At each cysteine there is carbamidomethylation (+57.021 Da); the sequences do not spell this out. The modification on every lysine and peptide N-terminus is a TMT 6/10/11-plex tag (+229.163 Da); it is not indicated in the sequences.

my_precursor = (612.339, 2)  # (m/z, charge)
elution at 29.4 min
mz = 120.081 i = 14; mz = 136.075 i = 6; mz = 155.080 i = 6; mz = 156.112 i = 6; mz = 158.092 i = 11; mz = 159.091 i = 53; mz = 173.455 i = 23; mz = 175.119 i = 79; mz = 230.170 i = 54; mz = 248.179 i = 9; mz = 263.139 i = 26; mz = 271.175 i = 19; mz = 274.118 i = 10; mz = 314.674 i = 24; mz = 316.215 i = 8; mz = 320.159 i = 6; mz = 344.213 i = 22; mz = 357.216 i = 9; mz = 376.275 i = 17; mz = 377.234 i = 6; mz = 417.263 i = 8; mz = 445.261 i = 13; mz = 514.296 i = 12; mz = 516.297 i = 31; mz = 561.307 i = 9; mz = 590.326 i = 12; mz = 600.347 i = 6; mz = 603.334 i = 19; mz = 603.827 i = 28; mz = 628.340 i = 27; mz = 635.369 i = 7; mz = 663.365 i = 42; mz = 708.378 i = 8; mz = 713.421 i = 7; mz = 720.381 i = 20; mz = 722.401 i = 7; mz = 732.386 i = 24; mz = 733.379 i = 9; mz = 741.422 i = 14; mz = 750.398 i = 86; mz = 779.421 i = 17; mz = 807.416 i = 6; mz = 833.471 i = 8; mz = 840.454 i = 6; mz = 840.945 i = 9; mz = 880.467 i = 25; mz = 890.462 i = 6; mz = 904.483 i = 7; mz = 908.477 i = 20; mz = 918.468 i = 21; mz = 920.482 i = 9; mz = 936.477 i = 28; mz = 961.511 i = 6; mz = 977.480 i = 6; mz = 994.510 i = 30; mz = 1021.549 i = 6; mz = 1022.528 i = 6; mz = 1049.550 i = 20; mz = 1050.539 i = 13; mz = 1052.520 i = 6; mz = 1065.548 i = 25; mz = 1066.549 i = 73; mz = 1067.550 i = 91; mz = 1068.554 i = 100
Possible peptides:
* NTAFSWLR (0.99)
Modifications: only the fixed ones
Theoretical neutral mass: 1222.6661 Da
Explained intensity: 49%
Cleavages seen: 7 of 7
Order taken from the database: none
Marked peaks: immonium F at 120.081; y1-17 at 158.092; immonium W at 159.091; y1 at 175.119; intact tag at 230.170; y2-17 at 271.175; internal SW at 274.118; a1 at 316.215; internal TAF at 320.159; b1 at 344.213; a2 at 417.263; b2 at 445.261; b3 at 516.297; parent-18(2+) at 603.334; parent-17(2+) at 603.827; a4 at 635.369; b4 at 663.365; y5 at 708.378; a5 at 722.401; b5-18 at 732.386; b5 at 750.398; y6 at 779.421; y7 at 880.467; a6 at 908.477; b6-18 at 918.468; b6 at 936.477

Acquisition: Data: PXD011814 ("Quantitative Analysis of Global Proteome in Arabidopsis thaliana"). Sample source (organism): Arabidopsis thaliana. The sample: material: seedling. Protein cleavage by trypsin. Acquisition details: instrument Q Exactive, fragmentation HCD.